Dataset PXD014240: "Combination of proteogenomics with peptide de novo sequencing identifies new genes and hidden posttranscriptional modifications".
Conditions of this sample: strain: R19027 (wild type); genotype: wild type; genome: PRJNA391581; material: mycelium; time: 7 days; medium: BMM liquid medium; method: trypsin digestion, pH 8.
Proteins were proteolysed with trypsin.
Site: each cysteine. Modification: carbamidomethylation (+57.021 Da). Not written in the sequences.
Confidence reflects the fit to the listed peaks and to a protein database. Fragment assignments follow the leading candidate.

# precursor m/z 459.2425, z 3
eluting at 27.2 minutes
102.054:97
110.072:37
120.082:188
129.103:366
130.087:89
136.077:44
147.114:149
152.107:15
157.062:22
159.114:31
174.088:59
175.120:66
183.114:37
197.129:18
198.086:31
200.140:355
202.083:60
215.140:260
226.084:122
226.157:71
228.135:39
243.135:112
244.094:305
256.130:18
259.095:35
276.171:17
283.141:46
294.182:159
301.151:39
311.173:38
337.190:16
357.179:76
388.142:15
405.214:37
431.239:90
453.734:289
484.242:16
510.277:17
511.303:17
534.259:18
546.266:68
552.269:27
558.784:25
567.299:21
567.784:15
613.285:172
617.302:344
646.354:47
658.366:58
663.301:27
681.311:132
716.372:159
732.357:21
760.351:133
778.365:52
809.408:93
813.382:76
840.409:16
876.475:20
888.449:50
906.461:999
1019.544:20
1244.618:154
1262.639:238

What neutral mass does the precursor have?
A neutral mass of 1374.706 Da follows from (m/z − 1.00728) × 3.

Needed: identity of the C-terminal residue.
It is lysine (K).

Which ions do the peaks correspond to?
y1 +K = 147.114; y2 +F = 294.182; y4 +EE = 552.269; y5 +E = 681.311; y6 +K = 809.408; y7 +P = 906.461; y7++ = 453.734; y8 +I = 1019.544; y8++ = 510.277; y9++ +N = 567.299; y10 +E = 1262.639; b2 +LE = 243.135; b3 +N = 357.179; y1-H2O = 129.103; y1-NH3 = 130.087; y2-H2O = 276.171; y3-H2O = 405.214; y4-H2O = 534.259; y5-H2O = 663.301; y7-H2O = 888.449; y9-NH3++ = 558.784; y10-H2O = 1244.618; a2 = 215.140; internal NI-CO = 200.140; internal EN-H2O = 226.084; internal PK = 226.157; internal NI = 228.135; internal EN = 244.094; internal EE = 259.095; internal PKEE = 484.242; internal PKEEE = 613.285; internal PKEEEF = 760.351; Imm-F = 120.082

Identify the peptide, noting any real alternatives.
1. LENIPKEEEFK [0.99]

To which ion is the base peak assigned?
The ion observed at m/z 906.461 is y7. It represents the last 7 residues (PKEEEFK), charge 1+.

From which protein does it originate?
PWWP domain-containing protein (SMACR_04341, A0A8S9A1I4), residues 502 to 512.

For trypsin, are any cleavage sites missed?
The peptide has 1, after K6.